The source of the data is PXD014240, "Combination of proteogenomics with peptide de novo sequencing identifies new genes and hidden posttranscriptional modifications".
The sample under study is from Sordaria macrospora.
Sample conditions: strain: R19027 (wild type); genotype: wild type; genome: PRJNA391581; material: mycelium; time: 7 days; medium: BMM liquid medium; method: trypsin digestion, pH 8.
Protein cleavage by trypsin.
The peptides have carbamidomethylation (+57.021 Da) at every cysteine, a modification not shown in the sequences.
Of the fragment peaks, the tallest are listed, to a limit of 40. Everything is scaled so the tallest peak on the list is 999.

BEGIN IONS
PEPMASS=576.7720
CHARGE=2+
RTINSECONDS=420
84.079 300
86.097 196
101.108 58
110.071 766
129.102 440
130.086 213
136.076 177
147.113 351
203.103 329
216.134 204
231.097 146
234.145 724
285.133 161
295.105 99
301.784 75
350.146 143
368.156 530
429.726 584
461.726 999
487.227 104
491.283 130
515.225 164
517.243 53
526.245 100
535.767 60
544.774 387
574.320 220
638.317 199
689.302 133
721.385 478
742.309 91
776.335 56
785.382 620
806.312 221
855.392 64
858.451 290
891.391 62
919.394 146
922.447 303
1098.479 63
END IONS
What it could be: {"TQ[Deamidated]HFM[Oxidation]SGISK": "firm"}
PTMs: deamidation on Q2 and oxidation on M5; Formula: C49H77N13O17S; Mass error: +1.2 ppm; Bond coverage: 8 of 9; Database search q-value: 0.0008; Neutral mass: 1151.529 Da; Residues the ladder does not order: S6-G7
Annotated peaks:
mz,ion
147.11,y1
234.15,y2
491.28,y5
638.32,y6
785.38,y7
922.45,y8
461.73,y8^2
526.25,y9^2
231.10,b2
368.16,b3
515.23,b4
806.31,b7
919.39,b8
129.10,y1-H2O
130.09,y1-NH3
216.13,y2-H2O
574.32,y6-CH4SO
721.39,y7-CH4SO
858.45,y8-CH4SO
429.73,y8-CH4SO^2
517.24,y9-H2O^2
350.15,b3-H2O
203.10,a2
487.23,a4
544.77,precursor-CH4SO^2
285.13,internal HF
86.10,imm. L/I
101.11,imm. K
110.07,imm. H